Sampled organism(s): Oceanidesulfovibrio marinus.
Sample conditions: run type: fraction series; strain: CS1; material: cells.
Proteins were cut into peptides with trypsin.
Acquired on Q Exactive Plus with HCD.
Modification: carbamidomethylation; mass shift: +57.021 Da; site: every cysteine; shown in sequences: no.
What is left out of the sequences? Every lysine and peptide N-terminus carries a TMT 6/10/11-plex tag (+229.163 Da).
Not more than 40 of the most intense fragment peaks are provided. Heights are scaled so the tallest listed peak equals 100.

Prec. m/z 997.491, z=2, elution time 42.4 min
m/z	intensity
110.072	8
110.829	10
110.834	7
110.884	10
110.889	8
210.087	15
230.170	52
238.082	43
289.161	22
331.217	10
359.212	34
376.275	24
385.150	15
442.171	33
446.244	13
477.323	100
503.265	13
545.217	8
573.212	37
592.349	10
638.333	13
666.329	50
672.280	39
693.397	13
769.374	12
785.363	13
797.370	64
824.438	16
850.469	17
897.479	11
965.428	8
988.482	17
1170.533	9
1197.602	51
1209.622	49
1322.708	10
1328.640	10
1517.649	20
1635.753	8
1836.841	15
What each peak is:
- 230.170: whole tag
- 331.217: a_1
- 359.212: b_1
- 376.275: y_1
- 446.244: b_2
- 477.323: y_2
- 503.265: b_3
- 592.349: y_3
- 638.333: a_4
- 666.329: b_4
- 693.397: y_4
- 769.374: a_5
- 797.370: b_5
- 824.438: y_5
- 988.482: parent-18^2
- 1170.533: b_8
- 1197.602: y_8
- 1328.640: y_9
- 1517.649: b_11
- 1635.753: y_12
Possible peptides:
1) ESGYMPFEMTDTK	99%
PTMs: only the fixed ones
Calculated mass: 1992.9578 Da
Explained intensity: 59%
Bonds covered: 10 of 12
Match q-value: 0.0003
Measured neutral mass: 1992.967 Da
Order not shown by the fragments: P6-E8